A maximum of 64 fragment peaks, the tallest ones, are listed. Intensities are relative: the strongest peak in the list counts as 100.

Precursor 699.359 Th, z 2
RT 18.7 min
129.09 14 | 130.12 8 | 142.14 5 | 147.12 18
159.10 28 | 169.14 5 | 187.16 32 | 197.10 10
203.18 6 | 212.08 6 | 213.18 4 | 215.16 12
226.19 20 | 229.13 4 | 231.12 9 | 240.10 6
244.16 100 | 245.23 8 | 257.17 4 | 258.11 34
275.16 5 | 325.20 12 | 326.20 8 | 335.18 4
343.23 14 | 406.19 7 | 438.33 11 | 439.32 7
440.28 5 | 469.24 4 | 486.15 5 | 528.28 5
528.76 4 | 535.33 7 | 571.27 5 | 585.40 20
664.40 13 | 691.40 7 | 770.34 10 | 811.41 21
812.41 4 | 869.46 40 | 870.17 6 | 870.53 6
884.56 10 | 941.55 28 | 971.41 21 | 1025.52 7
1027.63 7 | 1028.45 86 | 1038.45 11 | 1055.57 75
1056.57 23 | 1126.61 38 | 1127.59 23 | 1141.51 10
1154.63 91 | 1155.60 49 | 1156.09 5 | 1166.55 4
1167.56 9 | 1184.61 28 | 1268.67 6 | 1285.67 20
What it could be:
1. REPEEEVWVPK [99%]
Mods: none | Molecular formula: C63H96N16O20 | Theoretical neutral mass: 1396.6987 Da | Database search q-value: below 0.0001 | Taxon: Nitrosopumilus maritimus | Precursor neutral mass: 1396.703 Da | Stretches of unproven order: R1-E6
Ion assignments:
129.09 14 (y1-18 or a1) | 130.12 8 (unassigned) | 142.14 5 (unassigned) | 147.12 18 (y1)
159.10 28 (immonium W) | 169.14 5 (unassigned) | 187.16 32 (unassigned) | 197.10 10 (unassigned)
203.18 6 (unassigned) | 212.08 6 (unassigned) | 213.18 4 (unassigned) | 215.16 12 (unassigned)
226.19 20 (y2-18) | 229.13 4 (unassigned) | 231.12 9 (unassigned) | 240.10 6 (unassigned)
244.16 100 (y2) | 245.23 8 (unassigned) | 257.17 4 (unassigned) | 258.11 34 (a2)
275.16 5 (unassigned) | 325.20 12 (y3-18) | 326.20 8 (unassigned) | 335.18 4 (unassigned)
343.23 14 (y3) | 406.19 7 (unassigned) | 438.33 11 (unassigned) | 439.32 7 (unassigned)
440.28 5 (unassigned) | 469.24 4 (unassigned) | 486.15 5 (unassigned) | 528.28 5 (b8^2+)
528.76 4 (unassigned) | 535.33 7 (unassigned) | 571.27 5 (unassigned) | 585.40 20 (unassigned)
664.40 13 (unassigned) | 691.40 7 (unassigned) | 770.34 10 (b6) | 811.41 21 (unassigned)
812.41 4 (unassigned) | 869.46 40 (b7) | 870.17 6 (unassigned) | 870.53 6 (unassigned)
884.56 10 (unassigned) | 941.55 28 (unassigned) | 971.41 21 (unassigned) | 1025.52 7 (unassigned)
1027.63 7 (unassigned) | 1028.45 86 (unassigned) | 1038.45 11 (b8-17) | 1055.57 75 (b8)
1056.57 23 (b8 iso1) | 1126.61 38 (a9) | 1127.59 23 (unassigned) | 1141.51 10 (unassigned)
1154.63 91 (b9) | 1155.60 49 (b9 iso1) | 1156.09 5 (unassigned) | 1166.55 4 (unassigned)
1167.56 9 (unassigned) | 1184.61 28 (unassigned) | 1268.67 6 (unassigned) | 1285.67 20 (unassigned)

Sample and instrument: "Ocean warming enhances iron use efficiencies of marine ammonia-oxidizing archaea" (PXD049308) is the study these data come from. The specimen is from Nitrosopumilus maritimus SCM1. The study asks how growth temperature and iron availability interact to shape iron requirements and iron use efficiency in the marine ammonia-oxidizing archaeon Nitrosopumilus maritimus SCM1. Cultures were grown at 23, 27 and 32 °C under low-iron (250 nM) and high-iron (1.25 µM) conditions, and whole-cell proteomes were compared. Recorded for this sample: strain: SCM1; material: whole cells; medium: trace metal clean medium with 1 mM ammonia. Cleavage enzyme: trypsin. The instrument was Orbitrap Fusion. Expect fragment mass errors of up to 0.5 m/z.